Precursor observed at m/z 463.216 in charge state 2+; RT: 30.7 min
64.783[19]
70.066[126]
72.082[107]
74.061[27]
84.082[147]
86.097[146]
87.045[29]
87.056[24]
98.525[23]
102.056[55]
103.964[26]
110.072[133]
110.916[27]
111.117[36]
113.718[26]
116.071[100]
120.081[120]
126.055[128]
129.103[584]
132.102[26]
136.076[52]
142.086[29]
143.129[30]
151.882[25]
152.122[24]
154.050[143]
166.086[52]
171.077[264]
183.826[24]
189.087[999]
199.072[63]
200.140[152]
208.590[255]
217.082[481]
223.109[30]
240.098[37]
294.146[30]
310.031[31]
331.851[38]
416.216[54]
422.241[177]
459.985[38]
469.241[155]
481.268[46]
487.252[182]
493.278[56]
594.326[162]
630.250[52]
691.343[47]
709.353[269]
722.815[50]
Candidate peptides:
1) SEDTAKAGF (99%)
Modified residues: none | Formula: C39H60N10O16 | Intensity explained: 49% | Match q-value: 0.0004 | Protein match: Tyrosine-protein phosphatase non-receptor type 6 (PTPN6, P29350) | Protein positions: 236-244 | Species: Homo sapiens | Observed mass: 924.417 Da | Order not shown by the fragments: S1-E2
Fragment ions:
  189.09 a(2)
  217.08 b(2)
  709.35 y(7)
  422.24 y(4)
  594.33 y(6)
  200.14 int(AK)
  84.08 imm. K-17
  120.08 imm. F
  199.07 b(2)-18
  493.28 y(5)
  102.06 imm. E
  416.22 int(DTAK)
  166.09 y(1)
  691.34 y(7)-18
  294.15 y(3)
  223.11 y(2)
  74.06 imm. T

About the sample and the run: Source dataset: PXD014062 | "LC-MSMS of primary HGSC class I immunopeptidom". In terms of species, the sample is from Homo sapiens. Conditions of this sample: material: ovarian tumor tissue; clinical group: high-grade serous ovarian carcinoma; extract: MHC class I immunoprecipitated peptides (W6/32). These peptides were analyzed without prior protease digestion. Instrument: Q Exactive HF.